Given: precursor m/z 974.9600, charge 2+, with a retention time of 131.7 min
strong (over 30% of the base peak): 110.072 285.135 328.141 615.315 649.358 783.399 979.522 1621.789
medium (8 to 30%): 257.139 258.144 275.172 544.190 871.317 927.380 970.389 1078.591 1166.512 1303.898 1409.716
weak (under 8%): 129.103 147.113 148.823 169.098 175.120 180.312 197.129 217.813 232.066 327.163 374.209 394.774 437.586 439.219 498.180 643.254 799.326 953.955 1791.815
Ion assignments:
y1 147.113
y2 275.172
y6 615.315
y8 783.399
y10 979.522
y11 1078.591
y16 1621.789
b2 328.141
b7 871.317
b8 970.389
b10 1166.512
y1-H2O 129.103
y2-NH3 258.144
PA internal 169.098
VP internal 197.129
PDTDD internal 544.190
PDTDDV internal 643.254
imm. H 110.072
Interpretation: [Carbamyl]-FHPDTDDVPVPAPAGDQK
Probability: 0.90
Alternative assignments: none found
Chemical formula: C85H125N23O30; Error: +4.7 ppm; Share of listed intensity explained: 72%; Protein: Nucleobindin-1 (NUCB1, Q02818); Protein positions: 422-439; Residues whose order the peaks leave open: F1-H2, P3-D7, P9-V10, P11-A12, P13-D16

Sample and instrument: Sample from Homo sapiens. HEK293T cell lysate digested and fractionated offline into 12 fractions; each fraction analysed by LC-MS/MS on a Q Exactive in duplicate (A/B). Conditions of this sample: strain: HEK293T; material: cells; method: Q Exactive, data-dependent MS/MS. The digest was prepared with trypsin. Fragment ions were generated by HCD.